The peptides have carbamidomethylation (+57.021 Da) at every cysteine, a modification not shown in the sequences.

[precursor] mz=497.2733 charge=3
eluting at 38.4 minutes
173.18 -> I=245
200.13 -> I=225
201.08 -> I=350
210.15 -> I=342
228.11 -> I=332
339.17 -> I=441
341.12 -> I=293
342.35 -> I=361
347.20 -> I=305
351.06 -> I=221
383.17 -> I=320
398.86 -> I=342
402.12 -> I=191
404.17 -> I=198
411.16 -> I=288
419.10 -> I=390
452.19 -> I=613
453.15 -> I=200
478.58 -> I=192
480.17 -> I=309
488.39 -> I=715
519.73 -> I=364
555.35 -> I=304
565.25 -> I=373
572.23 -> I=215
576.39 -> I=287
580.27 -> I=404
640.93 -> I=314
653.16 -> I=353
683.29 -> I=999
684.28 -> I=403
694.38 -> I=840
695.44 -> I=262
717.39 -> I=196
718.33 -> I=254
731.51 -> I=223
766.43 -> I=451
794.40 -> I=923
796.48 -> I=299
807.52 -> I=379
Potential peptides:
1) K(+6)GTDFQLNQLEGK(+6)	very strong
Mods: a heavy SILAC label on K1 and a heavy SILAC label on K13
Molecular formula: C52[13C]12H104N18O22
Calculated monoisotopic mass: 1488.7975 Da
Error: +0.4 ppm
Bonds covered: 7 of 12
Observed mass: 1488.798 Da
What each peak is: 210.15 = y_2; 339.17 = y_3; 452.19 = y_4; 580.27 = y_5; 694.38 = y_6; 807.52 = y_7; 404.17 = y_7++; 555.35 = b_5; 683.29 = b_6; 342.35 = b_6++; 796.48 = b_7; 398.86 = b_7++; 519.73 = b_9++; 576.39 = b_10++; 640.93 = b_11++; 453.15 = y_4 13C; 684.28 = b_6 13C; 695.44 = y_6 13C

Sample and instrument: Sample: Mus musculus. Proteolytic enzyme: trypsin. The experiment used CID for fragmentation. Expect fragment mass errors of up to 0.5 m/z.